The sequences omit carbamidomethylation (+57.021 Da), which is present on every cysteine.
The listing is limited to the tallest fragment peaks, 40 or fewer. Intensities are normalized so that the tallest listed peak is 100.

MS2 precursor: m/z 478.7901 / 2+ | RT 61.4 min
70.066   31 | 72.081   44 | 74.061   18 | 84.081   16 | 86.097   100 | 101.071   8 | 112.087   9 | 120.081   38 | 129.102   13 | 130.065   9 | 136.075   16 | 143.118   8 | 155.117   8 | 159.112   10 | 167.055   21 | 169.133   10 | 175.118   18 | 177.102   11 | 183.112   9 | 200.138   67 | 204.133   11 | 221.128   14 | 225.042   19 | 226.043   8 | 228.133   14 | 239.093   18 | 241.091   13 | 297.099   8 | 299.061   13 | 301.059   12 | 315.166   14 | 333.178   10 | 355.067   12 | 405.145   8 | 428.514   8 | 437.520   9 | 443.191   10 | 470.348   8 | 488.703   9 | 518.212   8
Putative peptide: NIVALIEGK (prob. 90%)
Mods: none; Formula: C43H77N11O13; Calculated mass: 955.5702 Da; Precursor error: -4.8 ppm; Matched intensity: 42%; Bond coverage: 3 of 8; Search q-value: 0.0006; Protein match: Peptide chain release factor 1 (prfA, A0A0K2G8F6); Position in protein: 165-173; Protein's organism: Nitrospira moscoviensis; Precursor neutral mass: 955.566 Da; Residues the ladder does not order: N1-I2, V3-I6, G8-K9
Matched peaks:
imm(V)	72.08
imm(K-NH3)	84.08
imm(L/I)	86.10
y1-H2O	129.10
a2	200.14
y2	204.13
b2	228.13
y3-H2O	315.17
y3	333.18

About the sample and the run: The sample originates from Nitrospira moscoviensis. The sample: run type: fraction series; strain: M-1; genome: NZ_CP011801.1; material: cells; medium: NOB mineral salts medium with nitrite; setting: membrane bioreactor, steady state; extract: soluble protein fraction, high pH reversed-phase fractionated; fraction: high pH fraction 5. Digestion: trypsin. Run on Q Exactive.